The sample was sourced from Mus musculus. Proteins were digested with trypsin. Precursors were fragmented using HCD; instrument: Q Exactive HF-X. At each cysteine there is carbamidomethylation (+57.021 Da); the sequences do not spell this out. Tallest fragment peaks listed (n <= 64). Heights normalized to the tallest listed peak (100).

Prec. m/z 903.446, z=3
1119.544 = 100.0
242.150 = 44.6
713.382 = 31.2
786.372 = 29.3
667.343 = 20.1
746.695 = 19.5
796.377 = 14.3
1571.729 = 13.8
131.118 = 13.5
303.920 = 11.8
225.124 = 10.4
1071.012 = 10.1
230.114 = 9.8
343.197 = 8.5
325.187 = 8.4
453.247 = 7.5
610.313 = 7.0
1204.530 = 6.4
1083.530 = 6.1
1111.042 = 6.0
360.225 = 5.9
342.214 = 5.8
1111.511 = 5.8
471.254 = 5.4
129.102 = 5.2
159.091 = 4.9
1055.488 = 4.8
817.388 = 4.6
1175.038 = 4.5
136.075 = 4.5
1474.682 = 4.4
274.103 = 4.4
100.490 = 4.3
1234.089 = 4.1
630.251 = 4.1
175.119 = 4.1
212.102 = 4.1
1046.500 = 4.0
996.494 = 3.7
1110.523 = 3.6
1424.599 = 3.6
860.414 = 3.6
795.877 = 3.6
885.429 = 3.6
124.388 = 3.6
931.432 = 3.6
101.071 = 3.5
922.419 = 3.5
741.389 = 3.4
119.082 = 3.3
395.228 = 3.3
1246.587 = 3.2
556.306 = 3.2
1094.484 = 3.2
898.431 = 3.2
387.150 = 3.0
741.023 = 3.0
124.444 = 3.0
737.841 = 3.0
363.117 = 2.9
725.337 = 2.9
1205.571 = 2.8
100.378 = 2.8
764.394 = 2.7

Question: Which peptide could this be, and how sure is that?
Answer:
1) LQTQPPSLSGQPPMYSGTLDCFRK, 99%

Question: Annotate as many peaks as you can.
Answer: 610.313: y4+, 725.337: y5+, 996.494: y8+, 1083.530: y9+, 1246.587: y10+, 1474.682: y12+, 737.841: y12++, 1571.729: y13+, 786.372: y13++, 922.419: y16++, 1071.012: y19++, 1119.544: y20++, 1234.089: y22++, 242.150: b2+, 343.197: b3+, 471.254: b4+, 129.102: y1-H2O+, 1110.523: y20-H2O++, 1175.038: y21-NH3++, 225.124: b2-NH3+, 325.187: b3-H2O+, 453.247: b4-H2O+, 212.102: internal QT-H2O, 230.114: internal QT, 395.228: internal PPSL, 101.071: imm Q, 136.075: imm Y

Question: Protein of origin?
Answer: Mitochondrial carnitine/acylcarnitine carrier protein (Slc25a20, Q9Z2Z6), residues 38 to 61.

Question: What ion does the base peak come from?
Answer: m/z 1119.544 is due to y20++, that is, the last 20 residues (PPSLSGQPPMYSGTLDCFRK), charge 2+.